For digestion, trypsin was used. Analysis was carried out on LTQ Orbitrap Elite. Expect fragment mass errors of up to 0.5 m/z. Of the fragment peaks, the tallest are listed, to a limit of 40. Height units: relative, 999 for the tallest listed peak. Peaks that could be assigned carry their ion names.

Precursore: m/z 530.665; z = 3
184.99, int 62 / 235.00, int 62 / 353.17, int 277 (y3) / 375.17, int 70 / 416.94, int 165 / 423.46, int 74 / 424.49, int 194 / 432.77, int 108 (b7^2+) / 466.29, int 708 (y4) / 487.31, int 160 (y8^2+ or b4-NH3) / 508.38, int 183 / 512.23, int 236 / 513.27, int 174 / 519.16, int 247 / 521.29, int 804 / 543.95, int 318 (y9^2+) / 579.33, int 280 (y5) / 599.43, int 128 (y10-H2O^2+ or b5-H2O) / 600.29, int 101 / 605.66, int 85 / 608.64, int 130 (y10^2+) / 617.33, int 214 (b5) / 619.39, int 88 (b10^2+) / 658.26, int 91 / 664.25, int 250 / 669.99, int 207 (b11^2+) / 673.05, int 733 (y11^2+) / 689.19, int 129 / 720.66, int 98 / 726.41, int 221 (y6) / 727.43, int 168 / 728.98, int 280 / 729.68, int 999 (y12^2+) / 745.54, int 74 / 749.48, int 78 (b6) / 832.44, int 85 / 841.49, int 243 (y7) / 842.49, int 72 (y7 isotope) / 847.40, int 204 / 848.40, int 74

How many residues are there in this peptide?
13 residues.

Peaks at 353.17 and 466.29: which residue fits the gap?
For a gap of 113.12, the match is leucine or isoleucine (L/I), with residue mass 113.08.

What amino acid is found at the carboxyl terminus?
R, that is, arginine.

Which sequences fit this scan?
{"K[Label:2H(4)]IEEIK[Label:2H(4)]DFLLTAR[Label:13C(6)]": "99%"}

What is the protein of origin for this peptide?
Large ribosomal subunit protein eL38 (RPL38, P63173), residues 4 to 16.

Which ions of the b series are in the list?
b5, b6, b7, b10 and b11.

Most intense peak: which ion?
The ion at m/z 729.68 is y12^2+, corresponding to the last 12 residues (IEEIKDFLLTAR), charge 2+.

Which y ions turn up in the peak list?
y3, y4, y5, y6, y7, y9, y10, y11 and y12.